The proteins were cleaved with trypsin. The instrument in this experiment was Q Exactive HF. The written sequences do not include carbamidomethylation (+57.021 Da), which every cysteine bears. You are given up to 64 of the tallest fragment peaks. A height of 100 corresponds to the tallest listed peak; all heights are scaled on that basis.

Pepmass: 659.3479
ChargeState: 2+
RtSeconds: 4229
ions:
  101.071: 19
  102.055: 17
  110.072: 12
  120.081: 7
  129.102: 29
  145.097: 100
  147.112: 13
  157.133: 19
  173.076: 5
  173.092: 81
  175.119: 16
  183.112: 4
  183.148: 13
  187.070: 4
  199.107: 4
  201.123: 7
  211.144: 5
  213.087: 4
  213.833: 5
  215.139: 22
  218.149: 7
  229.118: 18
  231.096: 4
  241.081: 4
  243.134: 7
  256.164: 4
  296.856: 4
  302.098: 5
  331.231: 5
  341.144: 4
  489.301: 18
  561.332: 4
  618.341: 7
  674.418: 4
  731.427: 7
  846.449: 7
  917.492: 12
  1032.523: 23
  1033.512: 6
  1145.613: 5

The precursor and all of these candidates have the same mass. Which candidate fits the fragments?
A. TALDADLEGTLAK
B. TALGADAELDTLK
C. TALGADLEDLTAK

A = TALDADLEGTLAK.

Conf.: 99%
Annotation:
E immonium 102.055
y1-H2O 129.102
a2 145.097
y1 147.112
b2 173.092
int(DA) 187.070
y2-NH3 201.123
int(TL) 215.139
y2 218.149
int(LD) 229.118
int(LE) 243.134
int(DAD) 302.098
y3 331.231
y5 489.301
y6 618.341
y7 731.427
y8 846.449
y9 917.492
y10 1032.523
y11 1145.613